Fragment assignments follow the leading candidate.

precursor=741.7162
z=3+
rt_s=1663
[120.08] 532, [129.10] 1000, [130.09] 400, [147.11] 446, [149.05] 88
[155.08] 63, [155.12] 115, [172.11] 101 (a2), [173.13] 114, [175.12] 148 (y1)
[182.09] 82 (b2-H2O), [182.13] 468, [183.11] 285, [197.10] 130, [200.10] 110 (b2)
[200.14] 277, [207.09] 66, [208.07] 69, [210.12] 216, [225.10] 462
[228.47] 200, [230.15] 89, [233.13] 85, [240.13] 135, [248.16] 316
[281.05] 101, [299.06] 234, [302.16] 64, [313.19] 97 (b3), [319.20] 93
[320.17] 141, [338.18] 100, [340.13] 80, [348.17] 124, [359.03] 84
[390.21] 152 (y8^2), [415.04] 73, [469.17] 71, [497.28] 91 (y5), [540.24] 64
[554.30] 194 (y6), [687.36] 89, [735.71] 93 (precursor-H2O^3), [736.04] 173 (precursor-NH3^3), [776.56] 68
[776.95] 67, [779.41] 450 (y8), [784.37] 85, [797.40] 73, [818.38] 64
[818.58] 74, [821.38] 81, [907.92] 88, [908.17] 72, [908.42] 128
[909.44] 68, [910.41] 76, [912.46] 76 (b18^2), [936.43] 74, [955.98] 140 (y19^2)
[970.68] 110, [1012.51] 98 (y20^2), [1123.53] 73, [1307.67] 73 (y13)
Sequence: QALSTETGKGKDVEPQGPPAGR
Conf.: 0.90
Alternatives: none found
Mods: none
Molecular formula: C93H155N29O34
Precursor mass error: -1.1 ppm
Intensity explained: 20%
Bond coverage: 8 of 21
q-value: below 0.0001
From protein: WD repeat-containing protein 25 (WDR25, Q64LD2)
Protein positions: 185-206
Species: Homo sapiens

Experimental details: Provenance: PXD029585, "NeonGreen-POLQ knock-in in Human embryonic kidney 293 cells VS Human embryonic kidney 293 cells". Source species: Homo sapiens. Digestion enzyme: trypsin. Recorded with HCD fragmentation (instrument: Orbitrap Exploris 480).